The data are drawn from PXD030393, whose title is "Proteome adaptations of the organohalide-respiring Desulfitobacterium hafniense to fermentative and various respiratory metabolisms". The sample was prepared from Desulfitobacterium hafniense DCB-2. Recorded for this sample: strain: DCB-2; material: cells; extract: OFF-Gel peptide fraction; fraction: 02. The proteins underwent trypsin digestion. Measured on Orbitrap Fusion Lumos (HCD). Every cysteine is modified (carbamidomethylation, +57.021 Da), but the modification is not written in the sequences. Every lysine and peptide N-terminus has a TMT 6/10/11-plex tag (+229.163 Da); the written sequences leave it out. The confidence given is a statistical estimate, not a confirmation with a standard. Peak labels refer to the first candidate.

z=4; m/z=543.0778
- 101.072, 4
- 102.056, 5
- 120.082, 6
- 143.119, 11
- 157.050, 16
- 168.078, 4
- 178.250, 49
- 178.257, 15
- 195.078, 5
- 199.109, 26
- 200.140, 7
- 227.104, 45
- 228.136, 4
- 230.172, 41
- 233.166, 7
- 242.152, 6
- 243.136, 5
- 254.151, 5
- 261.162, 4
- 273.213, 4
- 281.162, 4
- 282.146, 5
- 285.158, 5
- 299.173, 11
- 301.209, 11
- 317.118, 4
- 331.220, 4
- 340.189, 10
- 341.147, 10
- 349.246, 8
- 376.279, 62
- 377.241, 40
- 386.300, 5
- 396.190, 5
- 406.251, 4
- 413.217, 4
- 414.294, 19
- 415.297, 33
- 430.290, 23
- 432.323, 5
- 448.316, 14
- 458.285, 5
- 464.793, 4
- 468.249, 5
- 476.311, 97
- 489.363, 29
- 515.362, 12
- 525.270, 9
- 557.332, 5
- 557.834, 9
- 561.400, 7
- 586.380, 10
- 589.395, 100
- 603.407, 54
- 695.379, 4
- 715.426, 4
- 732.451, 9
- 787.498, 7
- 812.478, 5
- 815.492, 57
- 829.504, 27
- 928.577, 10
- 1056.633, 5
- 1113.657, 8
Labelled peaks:
imm Q 101.072
imm E 102.056
imm F 120.082
internal-PE-CO 199.109
internal-LN-CO 200.140
internal-PE 227.104
internal-LN 228.136
cleaved tag 230.172
internal-LQ 242.152
internal-EL 243.136
internal-GLN 285.158
internal-LQG 299.173
internal-IPE 340.189
internal-NPE 341.147
a1 349.246
y1 376.279
b1 377.241
y5-H2O²⁺ 406.251
internal-QGLN 413.217
a2 448.316
internal-PELQ 468.249
b2 476.311
y2 489.363
internal-PELQG 525.270
y8²⁺ 557.332
a3 561.400
y3-NH3 586.380
b3 589.395
y3 603.407
y4-NH3 715.426
y4 732.451
a5 787.498
y5-NH3 812.478
b5 815.492
y5 829.504
b6 928.577
b7 1056.633
b8 1113.657
Candidate sequences:
1) FVIPELQGLNPENLK: confident
Modified residues: only the fixed ones
Molecular formula: C95[13C]8H167N21[15N]2O27
Error: +9.7 ppm
Share of listed intensity explained: 74%
Cleavages seen: 12 of 14
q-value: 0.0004
Species: Desulfitobacterium hafniense